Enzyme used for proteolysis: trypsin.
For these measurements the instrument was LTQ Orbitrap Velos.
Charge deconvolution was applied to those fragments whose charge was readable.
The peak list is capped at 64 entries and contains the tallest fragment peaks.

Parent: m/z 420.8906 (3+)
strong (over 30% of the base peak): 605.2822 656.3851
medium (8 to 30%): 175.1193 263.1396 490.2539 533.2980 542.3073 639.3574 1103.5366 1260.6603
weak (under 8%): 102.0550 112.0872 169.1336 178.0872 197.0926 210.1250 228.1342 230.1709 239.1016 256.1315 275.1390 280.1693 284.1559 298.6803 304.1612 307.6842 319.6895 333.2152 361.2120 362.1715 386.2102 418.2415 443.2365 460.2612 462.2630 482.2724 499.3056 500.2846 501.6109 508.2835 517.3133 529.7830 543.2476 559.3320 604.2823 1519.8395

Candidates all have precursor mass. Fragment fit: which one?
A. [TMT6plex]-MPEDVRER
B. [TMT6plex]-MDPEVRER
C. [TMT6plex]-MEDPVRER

C, [TMT6plex]-MEDPVRER.

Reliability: almost certain, 99%
Matched peaks: imm(E) 102.06 | imm(R-NH3) 112.09 | y1 175.12 | tag ion 230.17 | y4++ 280.17 | y2 304.16 | y5-H2O++ 319.69 | a1 333.22 | b1 361.21 | y6++ 386.21 | y3-NH3 443.24 | y3 460.26 | a2 462.26 | internal-PVRE 482.27 | b2 490.25 | y4-NH3 542.31 | y4 559.33 | b3 605.28 | y5-NH3 639.36 | y5 656.39 | precursor 1260.66